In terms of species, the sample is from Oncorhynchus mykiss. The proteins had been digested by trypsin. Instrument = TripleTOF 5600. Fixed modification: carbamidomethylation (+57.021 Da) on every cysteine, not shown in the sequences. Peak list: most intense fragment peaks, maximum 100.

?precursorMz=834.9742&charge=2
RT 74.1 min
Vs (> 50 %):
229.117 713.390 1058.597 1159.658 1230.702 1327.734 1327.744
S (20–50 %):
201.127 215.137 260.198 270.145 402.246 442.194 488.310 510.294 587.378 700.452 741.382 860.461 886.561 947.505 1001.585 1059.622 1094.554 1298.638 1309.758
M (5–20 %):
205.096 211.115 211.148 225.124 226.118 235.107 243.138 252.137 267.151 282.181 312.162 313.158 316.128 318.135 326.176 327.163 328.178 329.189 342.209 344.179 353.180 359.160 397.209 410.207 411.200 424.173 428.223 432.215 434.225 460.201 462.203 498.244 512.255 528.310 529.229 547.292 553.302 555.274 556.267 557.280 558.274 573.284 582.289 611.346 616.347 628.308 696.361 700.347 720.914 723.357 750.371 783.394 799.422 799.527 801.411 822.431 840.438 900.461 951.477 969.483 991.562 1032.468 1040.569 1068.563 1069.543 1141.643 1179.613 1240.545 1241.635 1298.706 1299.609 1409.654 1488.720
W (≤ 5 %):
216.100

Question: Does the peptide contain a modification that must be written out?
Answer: None to report.

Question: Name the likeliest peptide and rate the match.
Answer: LDLPATGDSVLVEVLK 99%

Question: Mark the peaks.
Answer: 201.127 (a2) | 229.117 (b2) | 252.137 (int(PAT-H2O)) | 260.198 (y2) | 270.145 (int(PAT)) | 282.181 (int(LPA)) | 342.209 (b3) | 397.209 (int(DLPA)) | 442.194 (int(PATGD)) | 488.310 (y4) | 510.294 (b5) | 529.229 (int(PATGDS)) | 587.378 (y5) | 611.346 (b6) | 700.452 (y6) | 720.914 (y14++) | 783.394 (b8) | 799.527 (y7) | 886.561 (y8) | 951.477 (b10-H2O) | 969.483 (b10) | 1001.585 (y9) | 1058.597 (y10) | 1141.643 (y11-H2O) | 1159.658 (y11) | 1230.702 (y12) | 1309.758 (y13-H2O) | 1327.744 (y13)

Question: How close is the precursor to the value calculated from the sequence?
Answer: Expected m/z 834.9746; deviation -0.4 ppm.

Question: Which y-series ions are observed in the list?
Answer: y2, y4, y5, y6, y7, y8, y9, y10, y11, y12, y13 and y14.